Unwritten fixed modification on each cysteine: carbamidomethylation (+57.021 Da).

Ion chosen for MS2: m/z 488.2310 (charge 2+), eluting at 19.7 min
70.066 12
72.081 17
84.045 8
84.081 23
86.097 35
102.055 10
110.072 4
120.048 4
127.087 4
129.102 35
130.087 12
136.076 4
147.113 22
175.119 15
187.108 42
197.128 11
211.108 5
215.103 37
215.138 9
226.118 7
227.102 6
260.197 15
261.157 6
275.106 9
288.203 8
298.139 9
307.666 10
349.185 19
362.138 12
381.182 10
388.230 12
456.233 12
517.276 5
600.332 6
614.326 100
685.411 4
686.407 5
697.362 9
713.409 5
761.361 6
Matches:
#1 DVM(ox)PEVNR (0.99)
Modifications: oxidation on M3 | Formula: C39H66N12O15S | Monoisotopic mass: 974.4491 Da | Precursor error: -1.7 ppm | Bonds covered: 5 of 7
Fragment matches:
70.066 12 imm(P)
72.081 17 imm(V)
84.045 8 imm(E-H2O)
84.081 23 ?
86.097 35 ?
102.055 10 imm(E)
110.072 4 ?
120.048 4 ?
127.087 4 ?
129.102 35 ?
130.087 12 ?
136.076 4 ?
147.113 22 ?
175.119 15 y1
187.108 42 a2
197.128 11 ?
211.108 5 ?
215.103 37 b2
215.138 9 ?
226.118 7 ?
227.102 6 int(PE)
260.197 15 ?
261.157 6 ?
275.106 9 ?
288.203 8 ?
298.139 9 b3-CH4SO
307.666 10 y5(2+)
349.185 19 y6-CH4SO(2+)
362.138 12 b3
381.182 10 y6(2+)
388.230 12 y3
456.233 12 parent-CH4SO(2+)
517.276 5 y4
600.332 6 ?
614.326 100 y5
685.411 4 ?
686.407 5 ?
697.362 9 y6-CH4SO
713.409 5 ?
761.361 6 y6

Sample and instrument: Sample: Mus musculus. Digestion protease: trypsin. Acquisition: HCD on Q Exactive HF.